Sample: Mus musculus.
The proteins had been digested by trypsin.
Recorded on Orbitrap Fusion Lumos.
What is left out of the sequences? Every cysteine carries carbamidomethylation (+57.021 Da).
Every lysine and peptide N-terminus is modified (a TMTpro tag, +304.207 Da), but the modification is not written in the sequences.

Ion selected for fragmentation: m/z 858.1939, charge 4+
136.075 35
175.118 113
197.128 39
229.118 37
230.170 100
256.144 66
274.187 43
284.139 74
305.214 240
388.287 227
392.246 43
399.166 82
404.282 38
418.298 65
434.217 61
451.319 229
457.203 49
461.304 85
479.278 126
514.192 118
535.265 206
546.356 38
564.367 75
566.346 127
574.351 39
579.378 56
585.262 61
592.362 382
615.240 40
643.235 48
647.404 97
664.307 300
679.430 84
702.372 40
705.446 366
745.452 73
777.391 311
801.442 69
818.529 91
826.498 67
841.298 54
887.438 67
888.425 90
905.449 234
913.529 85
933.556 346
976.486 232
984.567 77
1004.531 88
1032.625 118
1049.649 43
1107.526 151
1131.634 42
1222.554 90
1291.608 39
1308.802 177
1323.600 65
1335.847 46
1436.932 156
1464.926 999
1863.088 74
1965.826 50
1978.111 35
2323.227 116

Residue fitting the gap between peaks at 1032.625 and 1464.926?
gap=432.301; residue=lysine (K) with a TMTpro tag; residue mass=432.302

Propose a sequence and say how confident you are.
SSILLDVKPWDDETDMAQLETCVR
Chance of being right: 99%

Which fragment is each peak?
175.118  y1
274.187  y2
434.217  y3
535.265  y4
664.307  y5
777.391  y6
905.449  y7
976.486  y8
1107.526  y9
1222.554  y10
1323.600  y11
1965.826  y16
392.246  b1
479.278  b2
592.362  b3
705.446  b4
818.529  b5
933.556  b6
1032.625  b7
1464.926  b8
1863.088  b11
1978.111  b12
2323.227  b15
887.438  y7-H2O
888.425  y7-NH3
574.351  b3-H2O
564.367  a3
1436.932  a8
229.118  internal LD
256.144  internal PW-CO
284.139  internal PW
399.166  internal PWD
514.192  internal PWDD
643.235  internal PWDDE
647.404  internal DVK
305.214  tag ion

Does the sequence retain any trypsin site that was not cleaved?
None were missed.